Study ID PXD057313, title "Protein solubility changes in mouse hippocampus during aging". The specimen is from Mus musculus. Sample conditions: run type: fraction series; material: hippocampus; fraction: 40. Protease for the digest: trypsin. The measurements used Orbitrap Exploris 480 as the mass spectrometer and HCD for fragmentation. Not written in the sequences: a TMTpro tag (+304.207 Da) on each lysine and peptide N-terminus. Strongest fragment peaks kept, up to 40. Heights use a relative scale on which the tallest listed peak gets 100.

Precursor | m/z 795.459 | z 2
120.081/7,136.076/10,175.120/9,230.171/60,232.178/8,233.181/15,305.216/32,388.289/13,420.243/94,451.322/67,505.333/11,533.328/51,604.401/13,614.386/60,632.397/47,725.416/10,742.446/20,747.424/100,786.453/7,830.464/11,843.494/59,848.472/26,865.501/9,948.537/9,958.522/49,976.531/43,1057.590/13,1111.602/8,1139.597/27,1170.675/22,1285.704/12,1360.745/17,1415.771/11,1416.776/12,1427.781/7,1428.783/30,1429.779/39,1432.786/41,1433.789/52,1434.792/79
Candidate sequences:
#1 DLVDTQYK | almost certain, 99%
Theoretical neutral mass: 1588.8958 Da
Backbone bonds with an ion: 7 of 7
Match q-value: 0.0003
Protein: WD repeat and FYVE domain-containing protein 3 (Wdfy3, Q6VNB8)
Protein's organism: Mus musculus
Observed mass: 1588.903 Da
Peaks accounted for: 136.076 imm. Y; 305.216 whole tag; 420.243 b1; 451.322 y1; 505.333 a2; 533.328 b2; 604.401 a3; 614.386 y2; 632.397 b3; 725.416 y3-NH3; 742.446 y3; 747.424 b4; 786.453 precursor-H2O^2+; 830.464 b5-H2O; 843.494 y4; 848.472 b5; 948.537 a6; 958.522 y5; 976.531 b6; 1057.590 y6; 1111.602 a7; 1139.597 b7; 1170.675 y7